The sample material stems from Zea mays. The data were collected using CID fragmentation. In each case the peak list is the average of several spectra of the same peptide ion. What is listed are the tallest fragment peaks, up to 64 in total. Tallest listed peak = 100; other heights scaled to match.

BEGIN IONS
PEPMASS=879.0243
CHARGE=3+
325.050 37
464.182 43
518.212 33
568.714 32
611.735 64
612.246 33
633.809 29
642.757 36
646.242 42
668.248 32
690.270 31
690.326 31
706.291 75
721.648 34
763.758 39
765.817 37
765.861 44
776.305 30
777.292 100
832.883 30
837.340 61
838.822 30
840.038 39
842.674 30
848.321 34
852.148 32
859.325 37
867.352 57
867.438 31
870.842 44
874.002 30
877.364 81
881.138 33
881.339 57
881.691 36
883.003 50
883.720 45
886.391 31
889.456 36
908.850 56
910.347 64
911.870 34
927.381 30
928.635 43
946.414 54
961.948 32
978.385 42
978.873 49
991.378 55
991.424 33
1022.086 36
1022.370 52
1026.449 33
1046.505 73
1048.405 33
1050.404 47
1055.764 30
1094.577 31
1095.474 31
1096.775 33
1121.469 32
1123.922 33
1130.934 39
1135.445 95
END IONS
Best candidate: SLSSSLDEGSFGDMSSGDVDEDNER (fairly confident)
Modified residues: none; Elemental formula: C103H159N29O50S; Calculated monoisotopic mass: 2634.0511 Da; Intensity explained: 23%; Cleavages seen: 8 of 24; Residues whose order the peaks leave open: S1-S4, S5-D7, G9-M14, D18-V19, D20-R25
Peaks accounted for:
611.735 y11^2
612.246 y11^2+i
668.248 y12-18^2
690.326 b7
777.292 y6
859.325 y7-17
908.850 y17^2
991.378 y8
1022.370 y19-17^2
1048.405 y9
1130.934 y21^2
1135.445 y10